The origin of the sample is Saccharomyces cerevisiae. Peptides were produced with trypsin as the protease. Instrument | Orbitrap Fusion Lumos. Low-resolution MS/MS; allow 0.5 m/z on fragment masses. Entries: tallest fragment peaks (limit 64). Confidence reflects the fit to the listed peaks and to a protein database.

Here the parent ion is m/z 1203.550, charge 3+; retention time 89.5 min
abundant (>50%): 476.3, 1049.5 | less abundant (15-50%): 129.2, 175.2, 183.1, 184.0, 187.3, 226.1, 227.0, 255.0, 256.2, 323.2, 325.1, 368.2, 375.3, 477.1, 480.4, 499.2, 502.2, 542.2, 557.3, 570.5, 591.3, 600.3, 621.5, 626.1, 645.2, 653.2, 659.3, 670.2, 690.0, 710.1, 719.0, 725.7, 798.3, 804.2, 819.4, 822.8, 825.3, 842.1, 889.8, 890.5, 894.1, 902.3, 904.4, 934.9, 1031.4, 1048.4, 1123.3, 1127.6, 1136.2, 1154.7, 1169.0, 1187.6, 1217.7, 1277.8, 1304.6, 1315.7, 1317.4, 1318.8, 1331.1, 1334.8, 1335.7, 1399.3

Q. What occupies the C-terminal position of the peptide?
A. Arginine, R.

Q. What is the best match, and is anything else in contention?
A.
1. VSSNNNASKEDGTIINGTIEDDGNDNDEVDTTVR [99%]

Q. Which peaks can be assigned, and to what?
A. y1 = 175.2 | y3 = 375.3 | y4 = 476.3 | y5 = 591.3 | y7 = 819.4 | y9 = 1048.4 | b2 = 187.3 | b5 = 502.2 | b13 = 1304.6 | a7 = 659.3 | y4 M+1 = 477.1

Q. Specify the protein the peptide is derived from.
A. Nucleolar protein NET1 (NET1, P47035), residues 572 to 605.

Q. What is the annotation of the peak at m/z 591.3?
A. mz=591.3; ion=y5; description=the last 5 residues (DTTVR), charge 1+

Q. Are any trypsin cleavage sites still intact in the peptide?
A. 1: after K9.

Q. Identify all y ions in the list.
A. y1, y3, y4, y5, y7 and y9.